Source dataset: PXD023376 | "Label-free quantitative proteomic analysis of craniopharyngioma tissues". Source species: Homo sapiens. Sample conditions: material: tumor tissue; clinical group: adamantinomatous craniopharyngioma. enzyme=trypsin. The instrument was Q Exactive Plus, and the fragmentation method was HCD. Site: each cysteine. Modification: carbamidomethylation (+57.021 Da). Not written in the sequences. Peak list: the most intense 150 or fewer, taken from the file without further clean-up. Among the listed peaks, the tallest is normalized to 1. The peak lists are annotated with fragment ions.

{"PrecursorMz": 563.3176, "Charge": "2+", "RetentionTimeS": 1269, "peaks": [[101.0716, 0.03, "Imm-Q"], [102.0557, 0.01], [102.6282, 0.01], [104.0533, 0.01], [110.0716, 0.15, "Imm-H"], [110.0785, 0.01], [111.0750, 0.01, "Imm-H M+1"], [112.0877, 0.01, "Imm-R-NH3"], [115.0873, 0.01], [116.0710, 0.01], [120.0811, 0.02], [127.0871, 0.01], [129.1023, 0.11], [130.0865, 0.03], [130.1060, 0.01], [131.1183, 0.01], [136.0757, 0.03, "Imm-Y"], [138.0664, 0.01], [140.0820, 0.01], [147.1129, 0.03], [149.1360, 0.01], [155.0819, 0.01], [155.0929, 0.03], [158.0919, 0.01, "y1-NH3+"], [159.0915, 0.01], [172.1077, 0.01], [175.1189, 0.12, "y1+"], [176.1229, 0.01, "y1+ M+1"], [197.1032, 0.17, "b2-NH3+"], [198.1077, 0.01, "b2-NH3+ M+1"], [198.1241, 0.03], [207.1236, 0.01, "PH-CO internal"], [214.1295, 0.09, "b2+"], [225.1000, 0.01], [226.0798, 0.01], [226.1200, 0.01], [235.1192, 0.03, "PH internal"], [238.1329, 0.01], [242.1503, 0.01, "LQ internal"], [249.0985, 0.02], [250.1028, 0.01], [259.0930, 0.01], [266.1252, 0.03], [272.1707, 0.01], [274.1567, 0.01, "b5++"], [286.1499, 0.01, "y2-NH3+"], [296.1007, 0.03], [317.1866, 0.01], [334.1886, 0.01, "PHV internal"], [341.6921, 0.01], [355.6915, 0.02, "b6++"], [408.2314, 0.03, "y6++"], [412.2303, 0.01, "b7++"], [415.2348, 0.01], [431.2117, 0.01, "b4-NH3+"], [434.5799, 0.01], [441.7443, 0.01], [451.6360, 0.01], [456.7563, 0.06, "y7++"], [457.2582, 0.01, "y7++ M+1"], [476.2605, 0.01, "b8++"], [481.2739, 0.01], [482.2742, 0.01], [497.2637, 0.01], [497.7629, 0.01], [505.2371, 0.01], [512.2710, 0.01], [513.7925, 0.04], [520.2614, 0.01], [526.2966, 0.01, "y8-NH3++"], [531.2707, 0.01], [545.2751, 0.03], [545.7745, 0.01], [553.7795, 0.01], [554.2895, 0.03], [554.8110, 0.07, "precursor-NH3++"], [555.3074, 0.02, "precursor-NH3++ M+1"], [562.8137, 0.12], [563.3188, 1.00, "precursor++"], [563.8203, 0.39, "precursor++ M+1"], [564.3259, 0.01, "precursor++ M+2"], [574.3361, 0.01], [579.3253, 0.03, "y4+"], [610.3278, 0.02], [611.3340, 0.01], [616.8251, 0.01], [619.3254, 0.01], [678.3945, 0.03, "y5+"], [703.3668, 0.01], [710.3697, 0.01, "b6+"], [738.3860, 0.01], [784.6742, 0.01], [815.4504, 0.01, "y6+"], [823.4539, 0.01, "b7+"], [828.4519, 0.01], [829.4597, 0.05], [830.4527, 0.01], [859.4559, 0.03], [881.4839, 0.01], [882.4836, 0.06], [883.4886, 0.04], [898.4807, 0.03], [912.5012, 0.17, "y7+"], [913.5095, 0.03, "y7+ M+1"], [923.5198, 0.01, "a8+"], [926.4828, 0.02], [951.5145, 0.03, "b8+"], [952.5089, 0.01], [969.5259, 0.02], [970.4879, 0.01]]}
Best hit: GRPHVYLQR (prob. 0.99)
PTMs: none
Precursor error: +0.3 ppm
Cleavages seen: 7 of 8
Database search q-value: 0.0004
Observed mass: 1124.621 Da